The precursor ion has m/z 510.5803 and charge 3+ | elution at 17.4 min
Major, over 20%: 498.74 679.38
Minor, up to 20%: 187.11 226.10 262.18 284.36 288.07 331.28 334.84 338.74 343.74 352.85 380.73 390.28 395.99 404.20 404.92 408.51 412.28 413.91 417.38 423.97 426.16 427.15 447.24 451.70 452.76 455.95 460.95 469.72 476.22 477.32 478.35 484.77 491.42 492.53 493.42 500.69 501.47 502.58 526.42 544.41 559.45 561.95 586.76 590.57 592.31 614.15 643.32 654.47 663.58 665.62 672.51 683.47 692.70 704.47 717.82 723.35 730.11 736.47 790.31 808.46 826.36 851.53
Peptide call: ADKQTC[+57.0215]FSTTSGVK (almost certain)
Modified residues: carbamidomethylation on C6
Formula: C63H104N18O24S
Theoretical neutral mass: 1528.7192 Da
Precursor mass error: -0.1 ppm
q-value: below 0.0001
Species: Verticillium longisporum
Order not shown by the fragments: K3-C6, S11-K14
Annotated peaks: y4 390.28 | y5 491.42 | y6 592.31 | y7 679.38 | y8 826.36 | y8²⁺ 413.91 | y12²⁺ 672.51 | y13²⁺ 730.11 | b6 704.47 | b7 851.53 | b8²⁺ 469.72 | b7-H2O²⁺ 417.38 | b7²⁺ or b4-NH3 426.16

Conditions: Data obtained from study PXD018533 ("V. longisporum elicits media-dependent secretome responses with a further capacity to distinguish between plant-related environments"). The biological material was derived from Verticillium longisporum. The sample: strain: Vl43; material: culture supernatant (exoproteome); medium: simulated xylem medium; time: 4 days in test medium after 4 days pre-culture. Proteins were digested with trypsin. Spectra were recorded on LTQ Orbitrap Velos using CID fragmentation. Fragment tolerance: 0.5 m/z.